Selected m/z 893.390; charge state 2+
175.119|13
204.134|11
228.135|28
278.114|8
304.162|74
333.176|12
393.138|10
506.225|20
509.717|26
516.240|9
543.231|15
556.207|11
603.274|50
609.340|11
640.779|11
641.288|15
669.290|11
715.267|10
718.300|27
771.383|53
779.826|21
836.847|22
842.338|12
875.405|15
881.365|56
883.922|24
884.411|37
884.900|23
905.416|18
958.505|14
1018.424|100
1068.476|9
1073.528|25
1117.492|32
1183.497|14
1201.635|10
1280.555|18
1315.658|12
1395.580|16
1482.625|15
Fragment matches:
175.119  y_1
304.162  y_2
516.240  y_4
603.274  y_5
718.300  y_6
881.365  y_7
1018.424  y_8
509.717  y_8++
1117.492  y_9
1280.555  y_10
640.779  y_10++
1395.580  y_11
779.826  y_12++
836.847  y_13++
228.135  b_2
506.225  b_4
669.290  b_5
905.416  b_7
1068.476  b_8
1183.497  b_9
1482.625  b_12
278.114  internal-NY
393.138  internal-NYD
556.207  internal-NYDY
Putative IDs:
  INYDYVHYDSPDER 99%
Mods: none | Matched intensity: 68% | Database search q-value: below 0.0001 | Source protein: Endonuclease/exonuclease/phosphatase (Celly_1569, F0R9R1) | Residues the ladder does not order: P11-D12

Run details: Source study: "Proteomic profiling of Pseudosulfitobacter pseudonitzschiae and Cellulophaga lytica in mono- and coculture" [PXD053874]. The study's record names Cellulophaga lytica and Pseudosulfitobacter pseudonitzschiae. Sample details: material: cells from agar colonies; medium: RMAR agar (1.2% agar). The protease here was trypsin. These are HCD spectra acquired on Orbitrap Exploris 480.